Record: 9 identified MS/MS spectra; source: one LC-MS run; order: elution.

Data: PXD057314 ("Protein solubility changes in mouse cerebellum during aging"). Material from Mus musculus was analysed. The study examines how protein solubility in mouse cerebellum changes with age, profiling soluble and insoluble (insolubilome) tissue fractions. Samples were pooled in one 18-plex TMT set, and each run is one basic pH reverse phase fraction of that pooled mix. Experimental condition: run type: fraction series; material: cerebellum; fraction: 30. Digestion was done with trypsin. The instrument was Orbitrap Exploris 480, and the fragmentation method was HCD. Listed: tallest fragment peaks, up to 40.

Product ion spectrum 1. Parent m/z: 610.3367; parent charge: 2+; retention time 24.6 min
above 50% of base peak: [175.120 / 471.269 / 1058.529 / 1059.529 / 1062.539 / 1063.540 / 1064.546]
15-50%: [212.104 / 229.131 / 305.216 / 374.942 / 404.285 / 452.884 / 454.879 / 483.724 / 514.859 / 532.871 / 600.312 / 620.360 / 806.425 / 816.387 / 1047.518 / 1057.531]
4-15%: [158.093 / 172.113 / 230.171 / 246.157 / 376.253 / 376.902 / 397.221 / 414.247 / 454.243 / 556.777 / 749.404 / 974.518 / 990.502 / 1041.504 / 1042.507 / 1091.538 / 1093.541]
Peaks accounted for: 175.120 = y1, 246.157 = y2, 414.247 = y4, 471.269 = y5, 600.312 = y6, 816.387 = y8, 404.285 = b1, 620.360 = b3, 749.404 = b4, 806.425 = b5, 974.518 = b7, 158.093 = y1-NH3, 229.131 = y2-NH3, 397.221 = y4-NH3, 454.243 = y5-NH3, 305.216 = whole tag
Proposed peptide: [TMTpro]-VSEEGPAAR - 0.99
Mods: a TMTpro tag on the N-terminus; Theoretical neutral mass: 1218.6529 Da; Source protein: Protein scribble homolog (Scrib, Q80U72); Residues the ladder does not order: S2-E3, P6-A7

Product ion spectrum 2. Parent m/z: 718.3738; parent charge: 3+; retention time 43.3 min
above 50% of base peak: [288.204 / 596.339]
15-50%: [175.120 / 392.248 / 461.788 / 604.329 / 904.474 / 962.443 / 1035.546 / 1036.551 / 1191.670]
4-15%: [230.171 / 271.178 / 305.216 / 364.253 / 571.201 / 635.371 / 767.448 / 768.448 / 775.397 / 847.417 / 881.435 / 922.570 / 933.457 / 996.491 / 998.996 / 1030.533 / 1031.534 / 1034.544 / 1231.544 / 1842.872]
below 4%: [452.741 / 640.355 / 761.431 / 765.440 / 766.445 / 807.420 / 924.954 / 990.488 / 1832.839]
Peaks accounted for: 175.120 = y1, 288.204 = y2, 922.570 = y5, 461.788 = y5 2+, 1191.670 = y8, 596.339 = y8 2+, 775.397 = y11 2+, 881.435 = y13 2+, 392.248 = b1, 604.329 = b3, 847.417 = b5, 962.443 = b6, 1231.544 = b9, 933.457 = b12 2+, 271.178 = y2-NH3, 364.253 = a1, 571.201 = int. PDNED, 635.371 = int. DSK[TMTpro], 904.474 = int. PGDSK[TMTpro]D, 305.216 = whole tag
Proposed peptide: [TMTpro]-SPDNEDPGDSK[TMTpro]DIR - 0.99
Mods: a TMTpro tag on the N-terminus and a TMTpro tag on K11; Theoretical neutral mass: 2152.0893 Da; Source protein: Golgi phosphoprotein 3-like (Golph3l, Q8R088); Residues the ladder does not order: P2-D3, N4-E5, P7-D9, S10-D12

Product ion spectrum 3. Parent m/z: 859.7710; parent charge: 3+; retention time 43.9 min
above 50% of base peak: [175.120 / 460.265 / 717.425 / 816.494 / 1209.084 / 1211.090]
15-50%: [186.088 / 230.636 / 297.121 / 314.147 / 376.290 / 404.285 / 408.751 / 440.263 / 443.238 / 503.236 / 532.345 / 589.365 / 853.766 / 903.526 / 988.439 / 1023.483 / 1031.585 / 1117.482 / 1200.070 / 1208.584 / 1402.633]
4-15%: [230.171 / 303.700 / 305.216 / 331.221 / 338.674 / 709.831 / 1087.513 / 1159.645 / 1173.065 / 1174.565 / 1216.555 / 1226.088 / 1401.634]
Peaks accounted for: 175.120 = y1, 331.221 = y2, 460.265 = y3, 230.636 = y3 2+, 338.674 = y5 2+, 503.236 = y8 2+, 709.831 = y12 2+, 1023.483 = y18 2+, 1087.513 = y19 2+, 404.285 = b1, 532.345 = b2, 589.365 = b3, 717.425 = b4, 816.494 = b5, 903.526 = b6, 1031.585 = b7, 1159.645 = b8, 443.238 = y3-NH3, 988.439 = y8-NH3, 1117.482 = y9-NH3, 1216.555 = y10-NH3, 1401.634 = y12-NH3, 376.290 = a1, 853.766 = precursor-H2O 3+, 186.088 = int. QG, 314.147 = int. QGQ, 305.216 = whole tag, 1402.633 = y12-NH3 isotope
Proposed peptide: [TMTpro]-VQGQVSQQGQVEAEETDERR - 0.99
Mods: a TMTpro tag on the N-terminus; Theoretical neutral mass: 2576.2751 Da; Source protein: Leukocyte receptor cluster member 1 homolog (Leng1, Q9DB98); Residues the ladder does not order: G9-E12, A13-E15, T16-D17

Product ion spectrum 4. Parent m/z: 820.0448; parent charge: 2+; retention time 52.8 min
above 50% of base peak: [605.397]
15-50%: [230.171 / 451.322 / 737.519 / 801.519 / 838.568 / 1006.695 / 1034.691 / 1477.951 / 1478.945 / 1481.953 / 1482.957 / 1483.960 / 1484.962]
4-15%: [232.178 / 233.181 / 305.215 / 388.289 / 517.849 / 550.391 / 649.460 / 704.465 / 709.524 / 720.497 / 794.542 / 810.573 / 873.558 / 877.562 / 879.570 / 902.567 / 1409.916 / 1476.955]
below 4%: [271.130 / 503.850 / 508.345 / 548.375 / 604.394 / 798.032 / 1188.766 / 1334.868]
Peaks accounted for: 451.322 = y1, 508.345 = y2, 605.397 = y3, 704.465 = y4, 801.519 = y5, 902.567 = y6, 737.519 = b1, 838.568 = b2, 1034.691 = b4, 517.849 = b4 2+, 1188.766 = b6, 709.524 = a1, 810.573 = a2, 1006.695 = a4, 305.215 = whole tag
Proposed peptide: [TMTpro]-K[TMTpro]TPVPGK[TMTpro] - 0.99
Mods: a TMTpro tag on the N-terminus, a TMTpro tag on K1 and a TMTpro tag on K7; Theoretical neutral mass: 1638.0650 Da; Source protein: Ras-related protein Rap-1b (Rap1b, Q99JI6); Residues the ladder does not order: none

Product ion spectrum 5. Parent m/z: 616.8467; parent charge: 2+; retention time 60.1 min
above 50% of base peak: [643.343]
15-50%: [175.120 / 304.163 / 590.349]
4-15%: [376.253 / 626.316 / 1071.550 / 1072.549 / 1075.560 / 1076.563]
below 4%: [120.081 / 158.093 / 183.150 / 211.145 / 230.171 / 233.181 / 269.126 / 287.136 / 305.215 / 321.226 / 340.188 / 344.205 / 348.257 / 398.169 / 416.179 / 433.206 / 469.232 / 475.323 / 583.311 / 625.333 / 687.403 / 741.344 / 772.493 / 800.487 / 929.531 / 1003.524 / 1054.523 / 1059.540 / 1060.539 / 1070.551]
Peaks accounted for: 175.120 = y1, 304.163 = y2, 433.206 = y3, 643.343 = y5, 376.253 = b1, 475.323 = b2, 590.349 = b3, 687.403 = b4, 800.487 = b5, 929.531 = b6, 158.093 = y1-NH3, 287.136 = y2-NH3, 416.179 = y3-NH3, 625.333 = y5-H2O, 626.316 = y5-NH3, 741.344 = y6-NH3, 348.257 = a1, 772.493 = a5, 183.150 = int. PL-CO, 211.145 = int. PL, 340.188 = int. PLE, 469.232 = int. PLEE, 305.215 = whole tag
Proposed peptide: [TMTpro]-AVDPLEER - 0.99
Mods: a TMTpro tag on the N-terminus; Theoretical neutral mass: 1231.6733 Da; Source protein: 480-kDa ankyrinG (Ank3, W6PPR4); Residues the ladder does not order: none

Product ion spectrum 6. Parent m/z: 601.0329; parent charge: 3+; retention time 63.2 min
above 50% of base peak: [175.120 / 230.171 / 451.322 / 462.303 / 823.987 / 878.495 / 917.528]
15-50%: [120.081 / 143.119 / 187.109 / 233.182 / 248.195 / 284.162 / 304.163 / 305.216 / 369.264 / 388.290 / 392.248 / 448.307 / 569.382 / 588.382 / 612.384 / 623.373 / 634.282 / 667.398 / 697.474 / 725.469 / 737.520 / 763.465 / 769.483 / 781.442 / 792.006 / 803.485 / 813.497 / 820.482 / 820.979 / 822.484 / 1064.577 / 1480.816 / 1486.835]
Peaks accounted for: 451.322 = y1, 623.373 = y3, 781.442 = y5, 878.495 = y6, 1064.577 = y7, 737.520 = b1, 369.264 = b1 2+, 462.303 = b2 2+, 305.216 = whole tag
Proposed peptide: [TMTpro]-K[TMTpro]WPGTGDK[TMTpro] - 0.99
Mods: a TMTpro tag on the N-terminus, a TMTpro tag on K1 and a TMTpro tag on K8; Theoretical neutral mass: 1800.0716 Da; Source protein: Zinc finger CCCH domain-containing protein 8 (Zc3h8, Q9JJ48); Residues the ladder does not order: G4-T5, G6-D7

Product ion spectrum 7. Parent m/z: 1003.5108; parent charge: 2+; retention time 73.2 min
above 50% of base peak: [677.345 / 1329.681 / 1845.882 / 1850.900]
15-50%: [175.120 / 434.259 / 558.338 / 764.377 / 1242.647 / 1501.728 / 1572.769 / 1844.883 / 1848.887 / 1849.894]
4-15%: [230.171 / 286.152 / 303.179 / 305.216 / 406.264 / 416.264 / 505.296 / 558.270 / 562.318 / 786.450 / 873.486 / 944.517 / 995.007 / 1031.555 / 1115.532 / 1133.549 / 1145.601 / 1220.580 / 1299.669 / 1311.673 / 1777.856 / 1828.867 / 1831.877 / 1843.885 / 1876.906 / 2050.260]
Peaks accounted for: 175.120 = y1, 303.179 = y2, 416.264 = y3, 558.338 = y5, 786.450 = y7, 873.486 = y8, 944.517 = y9, 1031.555 = y10, 1145.601 = y11, 1242.647 = y12, 1329.681 = y13, 1501.728 = y15, 1572.769 = y16, 434.259 = b1, 505.296 = b2, 562.318 = b3, 677.345 = b4, 764.377 = b5, 1133.549 = b9, 1220.580 = b10, 286.152 = y2-NH3, 1311.673 = y13-H2O, 1115.532 = b9-H2O, 406.264 = a1, 995.007 = precursor-NH3 2+, 305.216 = whole tag
Proposed peptide: [TMTpro]-EAGDSPNSASVEAALQR - 0.99
Mods: a TMTpro tag on the N-terminus; Theoretical neutral mass: 2005.0037 Da; Source protein: Integrator complex assembly factor BRAT1 (Brat1, Q8C3R1); Residues the ladder does not order: V11-E12

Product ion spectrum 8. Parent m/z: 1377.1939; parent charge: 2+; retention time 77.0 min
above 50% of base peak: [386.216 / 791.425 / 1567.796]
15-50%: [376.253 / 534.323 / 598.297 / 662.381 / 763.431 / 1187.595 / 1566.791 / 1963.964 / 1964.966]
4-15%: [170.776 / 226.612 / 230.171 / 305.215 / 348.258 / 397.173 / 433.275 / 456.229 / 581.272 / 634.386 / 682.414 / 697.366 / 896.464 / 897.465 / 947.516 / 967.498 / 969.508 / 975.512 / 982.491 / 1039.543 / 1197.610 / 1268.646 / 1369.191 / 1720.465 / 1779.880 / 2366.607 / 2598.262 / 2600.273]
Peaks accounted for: 386.216 = y4, 598.297 = y6, 697.366 = y7, 896.464 = y9, 967.498 = y10, 1566.791 = y17, 376.253 = b1, 433.275 = b2, 534.323 = b3, 662.381 = b4, 791.425 = b5, 975.512 = b7, 1187.595 = b9, 581.272 = y6-NH3, 348.258 = a1, 634.386 = a4, 763.431 = a5, 947.516 = a7, 397.173 = int. PSPD, 305.215 = whole tag
Proposed peptide: [TMTpro]-AGTQEPSPDPTTASAAAAQVPDGGPR - 0.90
Mods: a TMTpro tag on the N-terminus; Theoretical neutral mass: 2752.3589 Da; Source protein: non-specific serine/threonine protein kinase (Wnk2, E9QM73); Residues the ladder does not order: P6-S7, P8-D9, P10-A16, A18-Q19, P21-D22, G23-R26

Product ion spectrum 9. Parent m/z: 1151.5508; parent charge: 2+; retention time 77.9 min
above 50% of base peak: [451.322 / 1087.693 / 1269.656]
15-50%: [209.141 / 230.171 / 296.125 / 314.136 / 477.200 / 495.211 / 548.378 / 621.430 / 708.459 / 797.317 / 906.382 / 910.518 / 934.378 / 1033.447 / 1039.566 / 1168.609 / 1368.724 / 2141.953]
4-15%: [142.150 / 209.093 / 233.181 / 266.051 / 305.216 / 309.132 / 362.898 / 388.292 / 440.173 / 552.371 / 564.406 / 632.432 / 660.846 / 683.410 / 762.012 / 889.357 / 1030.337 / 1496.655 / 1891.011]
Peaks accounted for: 451.322 = y1, 564.406 = y2, 621.430 = y3, 708.459 = y4, 910.518 = y6, 1039.566 = y7, 1168.609 = y8, 1269.656 = y9, 1368.724 = y10, 495.211 = b4, 797.317 = b7, 934.378 = b8, 1033.447 = b9, 314.136 = b3-H2O, 477.200 = b4-H2O, 906.382 = a8, 309.132 = int. NGH, 440.173 = int. MNGH, 305.216 = whole tag
Proposed peptide: [Acetyl]-TTSYMNGHVTEESDSGIK[TMTpro] - 0.99
Mods: acetylation on the N-terminus and a TMTpro tag on K18; Theoretical neutral mass: 2301.0755 Da; Source protein: Protein PALS1 (Pals1, Q9JLB2); Residues the ladder does not order: T1-Y4, M5-G7, S13-D14